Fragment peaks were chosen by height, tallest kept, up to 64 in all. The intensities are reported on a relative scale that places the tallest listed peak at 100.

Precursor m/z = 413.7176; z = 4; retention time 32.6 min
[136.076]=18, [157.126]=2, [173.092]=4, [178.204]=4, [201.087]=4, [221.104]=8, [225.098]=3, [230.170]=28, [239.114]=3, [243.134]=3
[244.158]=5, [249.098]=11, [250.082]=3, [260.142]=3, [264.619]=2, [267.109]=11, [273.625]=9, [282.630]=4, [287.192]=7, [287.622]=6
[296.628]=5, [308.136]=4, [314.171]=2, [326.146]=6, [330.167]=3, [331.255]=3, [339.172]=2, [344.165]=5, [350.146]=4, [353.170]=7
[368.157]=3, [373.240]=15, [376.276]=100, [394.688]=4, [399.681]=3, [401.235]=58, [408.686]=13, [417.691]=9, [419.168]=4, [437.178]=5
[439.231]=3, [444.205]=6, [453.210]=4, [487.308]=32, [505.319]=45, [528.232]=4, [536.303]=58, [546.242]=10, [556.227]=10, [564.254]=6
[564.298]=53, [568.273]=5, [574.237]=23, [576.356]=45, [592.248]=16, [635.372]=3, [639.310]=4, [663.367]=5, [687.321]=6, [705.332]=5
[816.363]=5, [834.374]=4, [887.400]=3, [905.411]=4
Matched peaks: y1 +K(tmt) (376.276), y2 +E (505.319), b2 +EH (267.109), b3 +T (368.157), b5 +SH (592.248), b5^2 (296.628), b6 +L (705.332), b6^2 (353.170), b7 +E (834.374), b7^2 (417.691), b8 +A (905.411), b8^2 (453.210), y2-H2O (487.308), y2-H2O^2 (244.158), y5-NH3^2 (401.235), b2-H2O (249.098), b3-H2O (350.146), b4-H2O (437.178), b5-H2O (574.237), b5-H2O^2 (287.622), b6-H2O (687.321), b6-H2O^2 (344.165), b7-H2O (816.363), b7-H2O^2 (408.686), b8-H2O (887.400), b8-H2O^2 (444.205), a2 (239.114), a5 (564.254), internal-EA-CO (173.092), internal-EA (201.087), internal-SH (225.098), internal-LE (243.134), internal-HTS-H2O (308.136), internal-LEA (314.171), internal-HTS (326.146), internal-TSHL (439.231), cleaved tag (230.170)
Best match: EHTSHLEAELEK(tmt), probability 0.99
Formula: C68[13C]4H115N18[15N]O25
Precursor error: -0.2 ppm
Explained intensity: 61%
Source protein: Ribosome-binding protein 1 (Rrbp1, Q99PL5)
Taxon: Mus musculus
Precursor neutral mass: 1650.841 Da
Order taken from the database: E1-H2, S4-H5, E9-L10

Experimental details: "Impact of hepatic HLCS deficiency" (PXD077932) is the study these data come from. The biological source of the sample is Mus musculus. Experimental condition: run type: fraction series; material: liver; genotype: Hlcs floxed; time: 24 h fasted; tmt mix: eGFP-injected control and iCre-injected Hlcs liver knockout; fraction: 13. Proteins were subjected to digestion with trypsin. Fragmentation: HCD; instrument: Orbitrap Fusion Lumos.